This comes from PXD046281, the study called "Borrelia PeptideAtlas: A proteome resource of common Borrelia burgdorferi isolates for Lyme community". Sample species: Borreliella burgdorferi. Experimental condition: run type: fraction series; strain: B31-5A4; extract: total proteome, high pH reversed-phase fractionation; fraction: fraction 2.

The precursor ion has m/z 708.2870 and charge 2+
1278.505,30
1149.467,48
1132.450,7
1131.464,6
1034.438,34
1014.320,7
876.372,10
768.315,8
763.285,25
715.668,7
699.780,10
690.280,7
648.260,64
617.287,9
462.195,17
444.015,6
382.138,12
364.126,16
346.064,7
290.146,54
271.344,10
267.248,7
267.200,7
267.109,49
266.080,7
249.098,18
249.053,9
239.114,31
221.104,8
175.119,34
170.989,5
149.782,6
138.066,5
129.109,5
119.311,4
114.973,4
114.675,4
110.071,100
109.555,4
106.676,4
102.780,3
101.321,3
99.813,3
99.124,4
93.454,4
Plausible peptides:
1. HEN(deam)GTIN(deam)GEGDDR 99%
Molecular formula: C54H82N18O27 | Monoisotopic mass: 1414.5597 Da | Measured neutral mass: 1414.559 Da
Peak assignments:
Imm-H	110.071
y1	175.119
a2	239.114
b2-H2O	249.098
b2	267.109
y2	290.146
b3-H2O	364.126
b3	382.138
y4	462.195
y6	648.260
prec-NH3++	699.780
y7	763.285
b7	768.315
y8	876.372
y10	1034.438
y11-H2O	1131.464
y11-NH3	1132.450
y11	1149.467
y12	1278.505